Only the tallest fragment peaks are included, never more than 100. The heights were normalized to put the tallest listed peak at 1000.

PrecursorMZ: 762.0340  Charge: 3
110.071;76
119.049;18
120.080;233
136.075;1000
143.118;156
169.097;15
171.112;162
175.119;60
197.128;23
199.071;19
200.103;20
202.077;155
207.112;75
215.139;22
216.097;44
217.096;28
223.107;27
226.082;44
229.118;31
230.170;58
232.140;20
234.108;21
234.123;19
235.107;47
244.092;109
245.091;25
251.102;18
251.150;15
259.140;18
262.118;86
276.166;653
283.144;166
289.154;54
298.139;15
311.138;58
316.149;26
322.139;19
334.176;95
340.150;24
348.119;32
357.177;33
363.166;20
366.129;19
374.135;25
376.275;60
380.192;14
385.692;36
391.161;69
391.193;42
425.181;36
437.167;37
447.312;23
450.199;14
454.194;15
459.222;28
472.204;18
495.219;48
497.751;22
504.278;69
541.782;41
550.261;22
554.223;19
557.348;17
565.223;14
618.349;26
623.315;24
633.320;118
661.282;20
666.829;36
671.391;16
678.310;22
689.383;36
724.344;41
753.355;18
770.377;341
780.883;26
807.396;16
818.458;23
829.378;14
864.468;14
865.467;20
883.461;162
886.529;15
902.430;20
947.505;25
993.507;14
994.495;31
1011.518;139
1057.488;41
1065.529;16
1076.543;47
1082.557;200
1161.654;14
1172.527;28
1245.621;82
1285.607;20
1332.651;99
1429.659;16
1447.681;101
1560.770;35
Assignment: VAYFNELDSYAQIHELDTR [0.99]
Modified residues: none; Calculated mass: 2283.0808 Da; Mass error: -0.3 ppm; Intensity explained: 83%; Backbone bonds with an ion: 16 of 18; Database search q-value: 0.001; Source protein: UDP-glucose 6-dehydrogenase (EU348_16745, A0A411DQY8); Observed mass: 2283.080 Da; Residues whose order the peaks leave open: V1-A2, N5-E6
Interpreted peaks: y1 = 175.119, y2 = 276.166, y3 = 391.193, y4 = 504.278, y5 = 633.320, y6 = 770.377, y6++ = 385.692, y7 = 883.461, y8 = 1011.518, y9 = 1082.557, y9++ = 541.782, y10 = 1245.621, y10++ = 623.315, y11 = 1332.651, y11++ = 666.829, y12 = 1447.681, y13 = 1560.770, y13++ = 780.883, y15++ = 902.430, y17++ = 1057.488, b2 = 171.112, b3 = 334.176, y2-NH3 = 259.140, y6-NH3 = 753.355, y8-H2O = 993.507, y8-NH3 = 994.495, y8-NH3++ = 497.751, y9-NH3 = 1065.529, y12-H2O = 1429.659, a2 = 143.118, internal AQ = 200.103, internal AY-CO = 207.112, internal NE-CO = 216.097, internal SY-CO = 223.107, internal NE-H2O = 226.082, internal LD = 229.118, internal FN-CO = 234.123, internal AY = 235.107, internal NE = 244.092, internal SY = 251.102, internal IH = 251.150, internal FN = 262.118, internal YF-CO = 283.144, internal LDS-H2O = 298.139, internal YF = 311.138, internal LDS = 316.149, internal SYA = 322.139, internal DSY-H2O = 348.119, internal NEL = 357.177, internal YAQ = 363.166, internal DSY = 366.129, internal IHE = 380.192, internal FNE = 391.161, internal YFN = 425.181, internal DSYA = 437.167, internal SYAQ = 450.199, internal NELD = 472.204, internal HELD = 495.219, internal YFNE = 554.223, immonium H = 110.071, immonium F = 120.080, immonium Y = 136.075

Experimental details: The sample material stems from Chryseobacterium sp. P567. Experimental condition: strain: WX1; material: cells; time: 24 h; medium: doxycycline degradation medium. The protease used was trypsin. Tandem mass spectra were obtained on Orbitrap Exploris 480 by means of HCD fragmentation.